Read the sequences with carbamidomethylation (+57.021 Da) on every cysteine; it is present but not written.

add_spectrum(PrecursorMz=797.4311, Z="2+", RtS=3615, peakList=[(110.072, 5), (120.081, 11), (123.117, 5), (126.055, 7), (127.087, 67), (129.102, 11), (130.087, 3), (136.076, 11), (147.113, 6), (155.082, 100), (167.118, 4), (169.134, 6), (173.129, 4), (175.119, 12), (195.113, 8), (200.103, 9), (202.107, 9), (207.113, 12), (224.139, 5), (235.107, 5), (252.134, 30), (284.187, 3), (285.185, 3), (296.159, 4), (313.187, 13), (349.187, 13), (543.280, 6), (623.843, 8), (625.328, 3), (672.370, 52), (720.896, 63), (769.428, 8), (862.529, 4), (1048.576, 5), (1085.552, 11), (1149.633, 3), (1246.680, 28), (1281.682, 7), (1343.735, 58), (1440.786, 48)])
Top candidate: QALPVPGAAVHWYGK
Certainty: good, 90%
Mods: none
Formula: C76H112N20O18
Calculated mass: 1592.8463 Da
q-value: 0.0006
Organism: Ectocarpus siliculosus
Order taken from the database: Q1-A2, P4-V5, P6-G14
Fragment assignments:
Imm-H	110.072
y1-H2O	129.102
y1-NH3	130.087
Imm-Y	136.076
y1	147.113
b2	200.103
b3-NH3	296.159
b3	313.187
y10 2+	543.280
y10	1085.552
y12	1281.682
Looks chimeric with: GPPPPTGEAQYVILR, charge 2, m/z 797.93; its peaks: b2 155.082, y1 175.119, b3 252.134, b4 349.187, y9 1048.576, y10 1149.633, y11 1246.680, y12 1343.735, y13 1440.786

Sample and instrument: Organism(s): Ectocarpus siliculosus. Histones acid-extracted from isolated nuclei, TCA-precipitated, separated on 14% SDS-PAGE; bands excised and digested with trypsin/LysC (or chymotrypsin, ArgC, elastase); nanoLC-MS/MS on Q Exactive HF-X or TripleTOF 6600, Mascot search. The sample: strain: Ec32; material: histones from isolated nuclei; extract: acid-extracted histones, SDS-PAGE gel band, protease digest. Proteins were subjected to digestion with trypsin. Mass spectrometer Q Exactive HF-X, fragmentation HCD.